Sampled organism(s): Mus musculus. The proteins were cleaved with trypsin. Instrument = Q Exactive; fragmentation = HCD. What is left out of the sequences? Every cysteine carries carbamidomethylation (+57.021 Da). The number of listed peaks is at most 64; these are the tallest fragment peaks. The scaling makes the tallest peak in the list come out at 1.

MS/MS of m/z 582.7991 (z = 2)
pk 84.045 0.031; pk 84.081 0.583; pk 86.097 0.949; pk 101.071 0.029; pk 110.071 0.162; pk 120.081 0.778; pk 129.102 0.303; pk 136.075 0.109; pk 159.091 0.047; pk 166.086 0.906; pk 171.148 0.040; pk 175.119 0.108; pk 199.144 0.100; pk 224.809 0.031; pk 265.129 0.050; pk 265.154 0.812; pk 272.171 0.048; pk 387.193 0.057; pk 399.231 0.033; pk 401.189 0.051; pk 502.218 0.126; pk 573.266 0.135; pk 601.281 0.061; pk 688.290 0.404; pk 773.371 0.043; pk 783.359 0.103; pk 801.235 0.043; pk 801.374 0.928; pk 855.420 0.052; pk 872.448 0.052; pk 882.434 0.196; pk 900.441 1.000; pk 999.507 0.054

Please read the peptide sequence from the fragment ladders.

For precursor m/z 582.7991 and charge 2+: neutral mass 1163.584 Da.

b series read N-terminus first; origin at a proton (1.007):
b? 387.193: +386.186 = a gap of unknown composition
b? 502.218: +115.025 = D
b? 573.266: +71.048 = A
b? 688.290: +115.024 = D
b? 801.374: +113.084 = L/I
b? 900.441: +99.067 = V
b? 999.507: +99.066 = V
What is left from the last b ion to MH+ less water: 147.07 = F

Combined: <gap 386.186>DADLVVF. These steps give only the mass of each gap. Read L as L or I.

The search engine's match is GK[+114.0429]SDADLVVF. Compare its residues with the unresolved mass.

Gap 386.186 -> GK[+114.0429]S (386.191)
Its calculated mass is 1163.582 Da, and the precursor gives 1163.584.

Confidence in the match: 99%
Fragment ions:
m/z 86.10: L/I immonium
m/z 120.08: F immonium
m/z 166.09: y1
m/z 171.15: internal VV-28
m/z 199.14: internal VV
m/z 265.15: y2
m/z 272.17: a2
m/z 387.19: b3
m/z 401.19: b7^2
m/z 502.22: b4
m/z 573.27: b5
m/z 688.29: b6
m/z 783.36: b7-18
m/z 801.37: b7
m/z 872.45: a8
m/z 882.43: b8-18
m/z 900.44: b8
m/z 999.51: b9